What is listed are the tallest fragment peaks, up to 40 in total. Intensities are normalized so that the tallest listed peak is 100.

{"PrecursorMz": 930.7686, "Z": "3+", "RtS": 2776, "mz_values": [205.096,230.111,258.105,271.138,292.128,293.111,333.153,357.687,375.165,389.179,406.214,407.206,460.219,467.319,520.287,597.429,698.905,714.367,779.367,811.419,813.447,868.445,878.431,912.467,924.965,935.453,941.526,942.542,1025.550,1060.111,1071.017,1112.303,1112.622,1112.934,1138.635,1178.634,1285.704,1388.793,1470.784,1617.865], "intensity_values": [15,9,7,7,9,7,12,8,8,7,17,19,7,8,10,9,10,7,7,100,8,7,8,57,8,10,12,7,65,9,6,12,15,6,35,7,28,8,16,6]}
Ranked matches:
- FGSTQEYEAC[+57.0215]FGQFILTPH[+57.0215]IMTR [0.90]
Mods: carbamidomethylation on C10 and carbamidomethylation on H19 | Chemical formula: C125H184N32O37S2 | Theoretical neutral mass: 2789.2942 Da | Intensity explained: 73% | Backbone bonds with an ion: 14 of 22 | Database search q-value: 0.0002 | Protein: Multifunctional protein CAD (CAD, P27708) | Organism: Homo sapiens | Precursor neutral mass: 2789.284 Da | Stretches of unproven order: F1-G2, T4-E6, Y7-E8, A9-C10, G12-Q13, M21-R23
Marked peaks: b2 at 205.096; TQ internal at 230.111; QE internal at 258.105; b3 at 292.128; EY internal at 293.111; FGQ internal at 333.153; y5 2+ at 357.687; b4-H2O at 375.165; y6 2+ at 406.214; y3 at 407.206; y4 at 520.287; y5 at 714.367; y6 at 811.419; y7 at 912.467; y15 2+ at 924.965; y8 at 1025.550; y17 2+ at 1071.017; y9 at 1138.635; y10 at 1285.704; y12 at 1470.784; y13 at 1617.865

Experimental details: Material from Homo sapiens was analysed. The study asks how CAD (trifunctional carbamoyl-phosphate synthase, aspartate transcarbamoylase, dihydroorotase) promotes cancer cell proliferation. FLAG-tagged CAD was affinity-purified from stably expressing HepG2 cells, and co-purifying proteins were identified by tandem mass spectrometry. Sample conditions: strain: HepG2; material: cell lysate; genotype: stable expression of FLAG-tagged CAD; treatment: pull-down with bait FLAG-CAD; extract: anti-FLAG M2 affinity purification, on-bead tryptic digest. The digestion used trypsin. MS2 spectra: HCD, acquired on Q Exactive.